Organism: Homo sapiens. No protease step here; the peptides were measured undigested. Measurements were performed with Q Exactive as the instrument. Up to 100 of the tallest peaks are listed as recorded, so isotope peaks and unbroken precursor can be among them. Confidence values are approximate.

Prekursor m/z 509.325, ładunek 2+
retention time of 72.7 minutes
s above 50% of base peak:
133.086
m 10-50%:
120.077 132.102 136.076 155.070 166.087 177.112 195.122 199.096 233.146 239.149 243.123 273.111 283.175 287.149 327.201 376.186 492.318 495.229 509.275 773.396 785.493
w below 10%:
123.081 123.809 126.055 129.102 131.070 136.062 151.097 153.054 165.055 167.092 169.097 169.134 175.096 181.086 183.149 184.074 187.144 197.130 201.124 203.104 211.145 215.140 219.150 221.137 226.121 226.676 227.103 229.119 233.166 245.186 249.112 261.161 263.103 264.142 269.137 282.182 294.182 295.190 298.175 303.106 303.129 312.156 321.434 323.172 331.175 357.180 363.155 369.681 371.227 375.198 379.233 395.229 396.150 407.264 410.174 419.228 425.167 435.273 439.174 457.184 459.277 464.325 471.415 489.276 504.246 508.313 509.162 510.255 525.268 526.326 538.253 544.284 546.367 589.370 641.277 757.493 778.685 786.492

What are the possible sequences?
LPAPIPPVTL
ID confidence: almost certain, 99%
Next best: -

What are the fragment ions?
132.102	y1+
183.149	a2+
211.145	b2+
215.140	y2-H2O+
233.146	y2+
282.182	b3+
379.233	b4+
464.325	a5+
492.318	b5+
526.326	y5+
589.370	b6+
757.493	a8+
785.493	b8+
786.492	b8+ M+1

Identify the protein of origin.
Glycerate kinase (GLYCTK, Q8IVS8), residues 183 to 192.

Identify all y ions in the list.
y1, y2 and y5.

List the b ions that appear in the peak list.
b2, b3, b4, b5, b6 and b8.